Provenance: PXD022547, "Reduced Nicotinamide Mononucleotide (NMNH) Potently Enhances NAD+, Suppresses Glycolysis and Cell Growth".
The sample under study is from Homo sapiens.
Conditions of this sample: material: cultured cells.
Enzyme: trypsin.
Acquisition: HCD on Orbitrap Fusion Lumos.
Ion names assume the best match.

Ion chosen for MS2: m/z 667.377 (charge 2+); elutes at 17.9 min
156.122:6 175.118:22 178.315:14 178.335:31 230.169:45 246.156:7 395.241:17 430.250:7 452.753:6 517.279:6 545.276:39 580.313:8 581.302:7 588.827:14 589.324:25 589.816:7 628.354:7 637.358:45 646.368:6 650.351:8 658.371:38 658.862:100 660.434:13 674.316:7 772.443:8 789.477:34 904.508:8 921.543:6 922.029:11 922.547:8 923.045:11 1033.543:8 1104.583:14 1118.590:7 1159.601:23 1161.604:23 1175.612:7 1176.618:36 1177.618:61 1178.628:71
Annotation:
175.118 → y(1) +R
660.434 → y(3) +K(tmt)Q
789.477 → y(4) +E
395.241 → y(4)++
904.508 → y(5) +D
452.753 → y(5)++
1033.543 → y(6) +E
517.279 → y(6)++
430.250 → b(2) +(tmt)-AE
545.276 → b(3) +D
674.316 → b(4) +E
580.313 → b(6)++ +K(tmt)Q
772.443 → y(4)-NH3
658.371 → p-H2O++
658.862 → p-NH3++
230.169 → cleaved tag
Leading candidate: (tmt)-AEDEK(tmt)QR (fairly high)
Chemical formula: C50[13C]8H98N14[15N]2O19
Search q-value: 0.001
From protein: Heat shock cognate 71 kDa protein (HSPA8, P11142)
Location: 527-533
Neutral mass: 1332.739 Da
Stretches of unproven order: K5-Q6